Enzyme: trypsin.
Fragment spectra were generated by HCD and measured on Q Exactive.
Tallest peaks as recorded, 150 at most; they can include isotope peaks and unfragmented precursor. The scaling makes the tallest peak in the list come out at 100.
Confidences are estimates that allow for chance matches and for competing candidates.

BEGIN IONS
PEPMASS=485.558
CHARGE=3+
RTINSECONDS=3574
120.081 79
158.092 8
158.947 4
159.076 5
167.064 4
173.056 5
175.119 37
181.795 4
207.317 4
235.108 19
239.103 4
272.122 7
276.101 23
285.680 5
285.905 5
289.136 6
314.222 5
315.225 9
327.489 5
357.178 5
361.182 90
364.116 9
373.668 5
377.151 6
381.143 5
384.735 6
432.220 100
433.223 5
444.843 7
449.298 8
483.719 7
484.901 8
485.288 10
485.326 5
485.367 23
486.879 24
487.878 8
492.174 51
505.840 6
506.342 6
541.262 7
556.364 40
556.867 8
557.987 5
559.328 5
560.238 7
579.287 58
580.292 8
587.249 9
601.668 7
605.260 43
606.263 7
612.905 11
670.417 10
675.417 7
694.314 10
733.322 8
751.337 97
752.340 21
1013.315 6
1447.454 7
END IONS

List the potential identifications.
DTM[Oxidation]QLVGDFAGER (0.99)

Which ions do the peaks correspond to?
y4: 432.220
y7: 751.337
y3: 361.182
imm. F: 120.081
y5: 579.287
b4: 492.174
b5: 605.260
y1: 175.119
int M[Oxidation]Q: 276.101
y7 13C: 752.340
y6: 694.314
b3: 364.116
b5-18: 587.249
y5 13C: 580.292
y7-18: 733.322
y1-17: 158.092
b5-64: 541.262
b5 13C: 606.263
int VGD: 272.122
int TM[Oxidation]Q: 377.151
y4 13C: 433.223
int GD: 173.056

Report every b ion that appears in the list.
b3, b4 and b5.

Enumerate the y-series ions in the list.
y1, y3, y4, y5, y6 and y7.

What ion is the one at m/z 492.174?
m/z 492.174 = b4; the first 4 residues (DTMQ), charge 1+.